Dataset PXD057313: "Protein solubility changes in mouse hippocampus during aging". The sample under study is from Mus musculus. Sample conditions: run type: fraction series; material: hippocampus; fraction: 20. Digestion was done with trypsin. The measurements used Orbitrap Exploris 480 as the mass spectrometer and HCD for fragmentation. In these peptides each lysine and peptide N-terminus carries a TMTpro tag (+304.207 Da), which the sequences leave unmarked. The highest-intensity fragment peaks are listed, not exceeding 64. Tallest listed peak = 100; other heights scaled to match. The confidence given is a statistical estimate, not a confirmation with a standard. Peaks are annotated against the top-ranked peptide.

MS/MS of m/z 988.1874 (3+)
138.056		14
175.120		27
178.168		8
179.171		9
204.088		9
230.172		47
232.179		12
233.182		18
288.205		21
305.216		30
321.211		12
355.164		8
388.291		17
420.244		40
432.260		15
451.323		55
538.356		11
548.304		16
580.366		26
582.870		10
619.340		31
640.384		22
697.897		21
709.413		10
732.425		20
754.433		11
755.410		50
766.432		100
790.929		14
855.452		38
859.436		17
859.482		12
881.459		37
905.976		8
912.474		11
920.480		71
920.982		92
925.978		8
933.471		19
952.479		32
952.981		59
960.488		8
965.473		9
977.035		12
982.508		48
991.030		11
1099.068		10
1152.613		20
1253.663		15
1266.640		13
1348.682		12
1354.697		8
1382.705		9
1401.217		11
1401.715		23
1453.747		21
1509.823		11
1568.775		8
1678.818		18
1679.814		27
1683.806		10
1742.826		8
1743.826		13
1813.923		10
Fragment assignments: 451.32 = y1; 580.37 = y2; 709.41 = y3; 766.43 = y4; 881.46 = y5; 982.51 = y6; 1152.61 = y8; 1253.66 = y9; 1382.71 = y10; 1453.75 = y11; 1568.78 = y12; 1683.81 = y13; 420.24 = b1; 548.30 = b2; 619.34 = b3; 732.43 = b4; 582.87 = b5^2+; 640.38 = b6^2+; 697.90 = b7^2+; 1509.82 = b8; 755.41 = b8^2+; 790.93 = b9^2+; 855.45 = b10^2+; 905.98 = b11^2+; 991.03 = b13^2+; 1099.07 = b15^2+; 965.47 = y6-NH3; 925.98 = b12-NH3^2+; 305.22 = tag ion
Putative peptide: DQALKDDDAETGLTDGEEK 0.99
PTMs: only the fixed ones | Chemical formula: C106[13C]21H207N25[15N]6O48 | Calculated mass: 2961.5236 Da | Precursor mass error: +5.6 ppm | Protein match: Synaptotagmin-1 (Syt1, P46096) | Neutral mass: 2961.540 Da | Order not fixed by the main ion series: G12-L13